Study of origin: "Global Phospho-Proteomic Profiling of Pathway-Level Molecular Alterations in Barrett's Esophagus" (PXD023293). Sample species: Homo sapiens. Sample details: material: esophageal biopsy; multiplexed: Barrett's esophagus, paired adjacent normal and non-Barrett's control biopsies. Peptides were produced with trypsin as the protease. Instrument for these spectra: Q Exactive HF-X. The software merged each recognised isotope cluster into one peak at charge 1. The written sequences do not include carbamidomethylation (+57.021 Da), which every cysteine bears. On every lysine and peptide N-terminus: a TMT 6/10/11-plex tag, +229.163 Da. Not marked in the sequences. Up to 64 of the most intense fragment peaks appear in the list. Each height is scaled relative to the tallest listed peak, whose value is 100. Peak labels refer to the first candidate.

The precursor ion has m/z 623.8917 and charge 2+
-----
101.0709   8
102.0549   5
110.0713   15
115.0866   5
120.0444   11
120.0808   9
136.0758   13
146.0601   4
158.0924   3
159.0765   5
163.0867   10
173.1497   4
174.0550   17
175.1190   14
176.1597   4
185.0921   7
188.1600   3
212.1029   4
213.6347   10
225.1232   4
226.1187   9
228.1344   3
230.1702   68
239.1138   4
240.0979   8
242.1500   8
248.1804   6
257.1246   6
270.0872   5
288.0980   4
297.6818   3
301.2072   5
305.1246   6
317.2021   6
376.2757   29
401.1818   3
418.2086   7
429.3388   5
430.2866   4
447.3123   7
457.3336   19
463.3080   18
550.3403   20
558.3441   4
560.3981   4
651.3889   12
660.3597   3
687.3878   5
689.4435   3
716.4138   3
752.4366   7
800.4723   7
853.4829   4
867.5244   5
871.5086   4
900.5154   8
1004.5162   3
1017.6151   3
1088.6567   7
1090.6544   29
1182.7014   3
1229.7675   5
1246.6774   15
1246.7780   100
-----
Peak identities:
immonium Q	101.0709
immonium E	102.0549
intact tag	230.1702
b1	317.2021
y1	376.2757
b2	430.2866
y2	447.3123
b3	558.3441
y3	560.3981
b4	687.3878
y4	689.4435
b5	800.4723
b6	871.5086
precursor	1246.7780
Call: SLQELAK 90%
Mods: only the fixed ones
Formula: C50[13C]8H101N11[15N]2O16
Calculated monoisotopic mass: 1245.7698 Da
Explained intensity: 39%
Bond coverage: 6 of 6
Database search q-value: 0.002
Taxon: Homo sapiens
Precursor neutral mass: 1245.769 Da
Stretches of unproven order: none